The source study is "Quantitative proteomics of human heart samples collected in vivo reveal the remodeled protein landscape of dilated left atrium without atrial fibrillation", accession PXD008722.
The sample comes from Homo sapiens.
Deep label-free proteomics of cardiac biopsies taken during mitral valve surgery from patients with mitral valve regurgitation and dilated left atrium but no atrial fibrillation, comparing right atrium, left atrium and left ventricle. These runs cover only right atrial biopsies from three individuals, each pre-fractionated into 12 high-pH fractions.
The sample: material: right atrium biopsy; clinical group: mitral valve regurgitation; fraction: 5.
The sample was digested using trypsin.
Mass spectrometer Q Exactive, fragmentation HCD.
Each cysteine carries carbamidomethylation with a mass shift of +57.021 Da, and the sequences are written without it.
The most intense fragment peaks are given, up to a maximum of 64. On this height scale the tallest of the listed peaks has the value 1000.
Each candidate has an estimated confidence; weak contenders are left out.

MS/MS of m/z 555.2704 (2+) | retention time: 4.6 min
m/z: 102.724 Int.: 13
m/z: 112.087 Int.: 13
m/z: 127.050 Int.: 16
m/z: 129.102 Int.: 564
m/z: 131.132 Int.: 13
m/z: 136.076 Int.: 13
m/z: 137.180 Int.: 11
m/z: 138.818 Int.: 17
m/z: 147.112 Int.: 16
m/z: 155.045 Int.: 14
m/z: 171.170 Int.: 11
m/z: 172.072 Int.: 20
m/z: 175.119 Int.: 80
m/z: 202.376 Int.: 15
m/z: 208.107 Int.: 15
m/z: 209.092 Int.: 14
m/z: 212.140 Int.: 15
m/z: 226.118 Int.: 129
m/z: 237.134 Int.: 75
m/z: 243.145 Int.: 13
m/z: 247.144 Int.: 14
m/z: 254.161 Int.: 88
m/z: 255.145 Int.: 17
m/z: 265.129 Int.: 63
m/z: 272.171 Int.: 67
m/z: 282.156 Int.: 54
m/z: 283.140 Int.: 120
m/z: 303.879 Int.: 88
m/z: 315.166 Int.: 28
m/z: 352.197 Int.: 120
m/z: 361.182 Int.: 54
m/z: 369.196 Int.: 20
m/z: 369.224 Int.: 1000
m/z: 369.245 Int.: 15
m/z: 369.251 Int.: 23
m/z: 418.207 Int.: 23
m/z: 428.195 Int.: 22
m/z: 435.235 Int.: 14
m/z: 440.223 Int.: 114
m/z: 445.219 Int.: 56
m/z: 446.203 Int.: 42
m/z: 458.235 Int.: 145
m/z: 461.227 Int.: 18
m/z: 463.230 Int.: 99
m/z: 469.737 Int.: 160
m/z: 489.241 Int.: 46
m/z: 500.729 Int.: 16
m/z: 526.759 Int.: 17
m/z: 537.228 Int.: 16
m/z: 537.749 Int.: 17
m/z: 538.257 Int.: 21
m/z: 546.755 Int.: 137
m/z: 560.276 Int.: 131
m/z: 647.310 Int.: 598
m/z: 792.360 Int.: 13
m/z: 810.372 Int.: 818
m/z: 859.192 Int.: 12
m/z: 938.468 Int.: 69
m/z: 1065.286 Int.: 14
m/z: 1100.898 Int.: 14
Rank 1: GNKYSAQGER
How sure: near certain, 99%
Modified residues: none
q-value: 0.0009
Protein match: Eukaryotic translation elongation factor 1 epsilon-1 (EEF1E1, O43324)
Measured neutral mass: 1108.526 Da
Peak identities: 112.087 immonium R-NH3 | 136.076 immonium Y | 155.045 b2-NH3 | 172.072 b2 | 175.119 y1 | 243.145 int NK | 272.171 a3 | 282.156 b3-H2O | 283.140 b3-NH3 | 361.182 y3 | 435.235 a4 | 445.219 b4-H2O | 446.203 b4-NH3 | 461.227 y8-NH3^2 | 463.230 b4 | 469.737 y8^2 | 489.241 y4 | 526.759 y9^2 | 546.755 parent-NH3^2 | 560.276 y5 | 647.310 y6 | 792.360 y7-H2O | 810.372 y7 | 938.468 y8